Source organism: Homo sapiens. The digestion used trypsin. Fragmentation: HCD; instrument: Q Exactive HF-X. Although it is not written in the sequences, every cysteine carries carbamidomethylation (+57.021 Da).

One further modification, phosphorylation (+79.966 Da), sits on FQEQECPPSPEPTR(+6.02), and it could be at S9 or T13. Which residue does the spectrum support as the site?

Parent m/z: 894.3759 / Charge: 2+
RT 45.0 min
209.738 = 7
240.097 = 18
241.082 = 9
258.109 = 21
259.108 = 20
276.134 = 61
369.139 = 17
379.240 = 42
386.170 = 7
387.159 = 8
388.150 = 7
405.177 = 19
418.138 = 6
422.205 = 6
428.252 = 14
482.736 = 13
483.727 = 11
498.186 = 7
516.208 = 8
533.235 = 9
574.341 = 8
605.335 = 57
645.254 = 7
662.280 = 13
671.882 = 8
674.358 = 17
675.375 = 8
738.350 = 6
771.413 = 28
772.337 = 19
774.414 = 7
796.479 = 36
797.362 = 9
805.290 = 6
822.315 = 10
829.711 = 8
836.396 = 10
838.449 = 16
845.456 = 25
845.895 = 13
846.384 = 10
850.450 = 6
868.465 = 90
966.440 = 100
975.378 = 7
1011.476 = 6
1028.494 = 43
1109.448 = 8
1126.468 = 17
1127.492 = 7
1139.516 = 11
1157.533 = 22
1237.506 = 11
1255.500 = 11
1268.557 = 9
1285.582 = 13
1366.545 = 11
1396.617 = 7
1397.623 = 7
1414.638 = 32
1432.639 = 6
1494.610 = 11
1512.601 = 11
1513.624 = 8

Ion(s) y3 at 379.240 and y5 at 605.335: match for S9, no match for T13. Modification site S9, peptide FQEQECPPS(+79.97)PEPTR(+6.02).

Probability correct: 99%
Fragment ions: QE-18 internal (240.097) | QE internal (258.109) | b2-17 (259.108) | b2 (276.134) | y3 (379.240) | QEQ internal (386.170) | b3-17 (388.150) | b3 (405.177) | QEC internal (418.138) | y8(2+) (483.727) | b4-17 (516.208) | b4 (533.235) | y5 (605.335) | b5-17 (645.254) | b5 (662.280) | y6-98 (674.358) | y7-98 (771.413) | y6 (772.337) | b6-17 (805.290) | b6 (822.315) | y8-98 (868.465) | y8 (966.440) | y9-98 (1028.494) | y9-17 (1109.448) | y9 (1126.468) | y10-98 (1157.533) | y10-18 (1237.506) | y10 (1255.500) | y11-98 (1285.582) | y11-17 (1366.545) | y12-98 (1414.638) | y12-18 (1494.610) | y12 (1512.601)